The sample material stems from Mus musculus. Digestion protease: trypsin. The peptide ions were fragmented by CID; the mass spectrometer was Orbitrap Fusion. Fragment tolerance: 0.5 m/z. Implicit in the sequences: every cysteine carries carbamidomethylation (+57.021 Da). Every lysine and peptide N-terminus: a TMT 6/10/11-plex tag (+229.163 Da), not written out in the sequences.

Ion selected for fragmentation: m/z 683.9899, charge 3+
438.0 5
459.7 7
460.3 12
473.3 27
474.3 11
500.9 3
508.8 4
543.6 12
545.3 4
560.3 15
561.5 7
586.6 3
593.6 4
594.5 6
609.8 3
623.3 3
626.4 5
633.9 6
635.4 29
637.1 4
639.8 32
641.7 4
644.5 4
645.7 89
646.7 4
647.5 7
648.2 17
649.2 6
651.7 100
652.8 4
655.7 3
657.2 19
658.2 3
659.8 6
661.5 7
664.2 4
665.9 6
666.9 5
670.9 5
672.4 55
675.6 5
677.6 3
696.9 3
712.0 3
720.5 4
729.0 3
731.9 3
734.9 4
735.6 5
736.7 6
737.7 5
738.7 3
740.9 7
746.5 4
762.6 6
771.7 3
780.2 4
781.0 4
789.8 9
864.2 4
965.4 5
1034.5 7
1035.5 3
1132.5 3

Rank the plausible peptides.
GSASSGSTTS(ph)PTCSPK
Estimated confidence: strong
Competing matches: GSASSGSTT(ph)SPTCSPK (very weak)

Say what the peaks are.
y2 (473.3) | y2 M+1 (474.3) | y7(2+) (543.6) | y3 (560.3) | y9-18(2+) (635.4) | p-98(3+) (651.7) | y4 (720.5) | b9 (965.4) | b10-98 (1034.5) | b10-98 M+1 (1035.5) | b10 (1132.5)

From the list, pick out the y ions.
y2, y3, y4 and y7.

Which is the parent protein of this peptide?
Sterile alpha motif domain-containing protein 14 (Samd14, Q8K070), residues 247 to 262.

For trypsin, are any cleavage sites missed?
Missed cleavages: none.

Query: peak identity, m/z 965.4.
At m/z 965.4: b9, corresponding to the first 9 residues (GSASSGSTT), charge 1+.